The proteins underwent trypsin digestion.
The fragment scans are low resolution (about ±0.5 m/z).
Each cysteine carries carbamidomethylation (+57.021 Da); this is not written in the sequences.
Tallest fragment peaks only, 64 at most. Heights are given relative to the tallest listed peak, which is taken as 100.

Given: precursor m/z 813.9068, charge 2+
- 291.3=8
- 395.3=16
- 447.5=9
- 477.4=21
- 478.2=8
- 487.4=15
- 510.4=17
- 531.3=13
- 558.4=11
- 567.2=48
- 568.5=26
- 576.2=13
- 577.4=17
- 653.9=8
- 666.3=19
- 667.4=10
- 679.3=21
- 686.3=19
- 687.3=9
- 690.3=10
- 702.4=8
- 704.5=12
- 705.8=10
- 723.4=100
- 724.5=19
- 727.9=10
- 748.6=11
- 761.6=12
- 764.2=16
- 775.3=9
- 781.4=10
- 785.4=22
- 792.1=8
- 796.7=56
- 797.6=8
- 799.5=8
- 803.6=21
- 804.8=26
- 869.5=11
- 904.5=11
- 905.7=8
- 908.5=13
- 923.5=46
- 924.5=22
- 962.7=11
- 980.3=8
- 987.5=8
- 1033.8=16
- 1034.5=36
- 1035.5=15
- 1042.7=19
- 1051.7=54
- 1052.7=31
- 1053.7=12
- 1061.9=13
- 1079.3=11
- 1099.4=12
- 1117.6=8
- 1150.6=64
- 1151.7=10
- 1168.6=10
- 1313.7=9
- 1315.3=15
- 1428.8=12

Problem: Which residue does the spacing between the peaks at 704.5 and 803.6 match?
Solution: Here the gap is 99.1, a match for valine (V) with its residue mass of 99.1.

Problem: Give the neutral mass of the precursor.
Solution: The calculation (m/z − 1.00728) × 2 returns 1625.799 Da.

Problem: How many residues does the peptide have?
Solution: The peptide is 15 residues long.

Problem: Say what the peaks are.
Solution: {"395.3": "y3", "510.4": "y4", "567.2": "y5", "666.3": "y6", "723.4": "y7", "923.5": "y9", "1051.7": "y10", "1150.6": "y11", "1313.7": "y12", "1428.8": "y13", "477.4": "b4", "704.5": "b6", "803.6": "b7", "904.5": "b8", "1117.6": "b11", "558.4": "b5-H2O", "686.3": "b6-H2O", "785.4": "b7-H2O", "1042.7": "b10-H2O", "576.2": "b5 or y11++", "478.2": "b4 13C", "667.4": "y6 13C", "724.5": "y7 13C", "924.5": "y9 13C", "1052.7": "y10 13C", "1151.7": "y11 13C"}

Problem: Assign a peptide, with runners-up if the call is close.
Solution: TPDYVQVTGVGDFTK (firm)

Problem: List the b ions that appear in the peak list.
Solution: b4, b6, b7, b8 and b11.

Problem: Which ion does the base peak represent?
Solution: The ion observed at m/z 723.4 is y7. It represents the last 7 residues (GVGDFTK), charge 1+.

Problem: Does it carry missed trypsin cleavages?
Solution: No missed sites.